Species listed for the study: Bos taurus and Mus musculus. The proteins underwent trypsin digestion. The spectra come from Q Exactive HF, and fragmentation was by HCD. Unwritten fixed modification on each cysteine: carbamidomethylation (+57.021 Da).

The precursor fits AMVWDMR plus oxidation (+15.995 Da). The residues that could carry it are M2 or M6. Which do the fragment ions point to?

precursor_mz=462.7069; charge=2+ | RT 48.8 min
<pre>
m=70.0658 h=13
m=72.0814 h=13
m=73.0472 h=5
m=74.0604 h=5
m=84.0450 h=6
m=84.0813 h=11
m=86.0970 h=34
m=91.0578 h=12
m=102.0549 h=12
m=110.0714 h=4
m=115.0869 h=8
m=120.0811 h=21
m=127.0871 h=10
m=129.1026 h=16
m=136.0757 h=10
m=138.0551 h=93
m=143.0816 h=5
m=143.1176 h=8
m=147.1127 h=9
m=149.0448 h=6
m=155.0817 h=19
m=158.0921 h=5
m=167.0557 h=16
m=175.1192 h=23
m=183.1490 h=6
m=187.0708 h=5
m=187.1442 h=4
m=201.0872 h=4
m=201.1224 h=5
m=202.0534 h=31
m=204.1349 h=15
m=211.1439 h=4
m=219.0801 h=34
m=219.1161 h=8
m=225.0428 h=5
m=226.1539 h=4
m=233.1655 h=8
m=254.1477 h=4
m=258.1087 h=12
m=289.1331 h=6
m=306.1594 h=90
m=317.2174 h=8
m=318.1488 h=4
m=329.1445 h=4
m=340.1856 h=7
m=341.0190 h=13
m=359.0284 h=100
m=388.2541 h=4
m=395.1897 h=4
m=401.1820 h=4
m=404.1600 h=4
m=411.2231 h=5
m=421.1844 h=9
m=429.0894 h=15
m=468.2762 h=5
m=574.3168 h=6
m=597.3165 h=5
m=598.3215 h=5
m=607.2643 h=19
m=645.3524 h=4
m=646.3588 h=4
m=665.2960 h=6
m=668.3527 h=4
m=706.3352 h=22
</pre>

The modification is on M2: AM[Oxidation]VWDMR. Agreement with b2+ at 219.0801, y2+ at 306.1594 and y5+ at 706.3352 is found for M2 but not for M6.

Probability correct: 99%
Fragment annotation:
* 72.0814 = Imm-V
* 155.0817 = b2-CH4SO+
* 158.0921 = y1-NH3+
* 175.1192 = y1+
* 219.0801 = b2+
* 254.1477 = b3-CH4SO+
* 289.1331 = y2-NH3+
* 306.1594 = y2+
* 318.1488 = b3+
* 401.1820 = internal VWD
* 404.1600 = y3-NH3+
* 421.1844 = y3+
* 607.2643 = y4+
* 706.3352 = y5+